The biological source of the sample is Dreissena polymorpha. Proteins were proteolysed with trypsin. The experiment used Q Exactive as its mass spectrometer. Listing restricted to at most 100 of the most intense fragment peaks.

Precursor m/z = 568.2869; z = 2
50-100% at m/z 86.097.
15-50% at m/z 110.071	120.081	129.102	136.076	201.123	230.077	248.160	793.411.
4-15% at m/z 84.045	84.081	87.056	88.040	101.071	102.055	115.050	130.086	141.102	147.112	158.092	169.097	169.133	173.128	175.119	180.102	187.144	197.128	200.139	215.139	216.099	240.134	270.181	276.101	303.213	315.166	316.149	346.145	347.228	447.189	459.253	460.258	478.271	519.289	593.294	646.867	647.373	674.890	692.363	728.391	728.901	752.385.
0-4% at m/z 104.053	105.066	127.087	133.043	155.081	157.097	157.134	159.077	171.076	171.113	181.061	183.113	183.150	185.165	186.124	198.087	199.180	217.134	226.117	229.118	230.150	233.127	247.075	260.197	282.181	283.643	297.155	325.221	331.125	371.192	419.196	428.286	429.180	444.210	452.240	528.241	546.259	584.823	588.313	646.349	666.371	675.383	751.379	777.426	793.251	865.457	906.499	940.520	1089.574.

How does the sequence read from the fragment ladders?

In neutral form, the 2+ precursor at m/z 568.2869 has a mass of 1134.559 Da.

Reading from the C-terminal end, the y series starts at water plus a proton (19.018):
y1 147.112: +128.094 = K
y2 248.160: +101.048 = T
y3 347.228: +99.068 = V
y4 478.271: +131.043 = M
y5 593.294: +115.023 = D
y6 692.363: +99.069 = V
y7 793.411: +101.048 = T
y8 906.499: +113.088 = L/I
From: last y ion; to: whole peptide (MH+); difference: 229.07 = a mass that would fit D + N

b ions in order from the N-terminus, measured from a proton (1.007):
b? 115.050: +114.043 = maybe N, or G + G
b? 230.077: +115.027 = D
b? 444.210: +214.133 = a mass that would fit L/I + T

Reading, N- to C-terminus: [114.043]DLTVDMVTK (unresolved stretches are given as masses). Mass does not tell L from I, so L stands for either.

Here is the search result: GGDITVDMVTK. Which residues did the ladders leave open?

Gap 114.043 -> GG (114.043)
Calculated mass 1134.559 Da; observed 1134.559 Da.

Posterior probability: 99%
Peak annotations: [(86.10, "L/I immonium"), (793.41, "y7"), (230.08, "b3"), (129.10, "y1-H2O"), (248.16, "y2"), (147.11, "y1"), (84.08, "K-NH3 immonium"), (692.36, "y6"), (316.15, "int. TVD"), (593.29, "y5"), (115.05, "b2"), (447.19, "int. TVDM"), (478.27, "y4"), (130.09, "y1-NH3"), (460.26, "y4-H2O"), (347.23, "y3"), (346.15, "int. VDM"), (87.06, "a2"), (88.04, "D immonium"), (297.16, "y5²⁺"), (104.05, "M immonium"), (906.50, "y8"), (230.15, "y2-H2O"), (444.21, "b5")]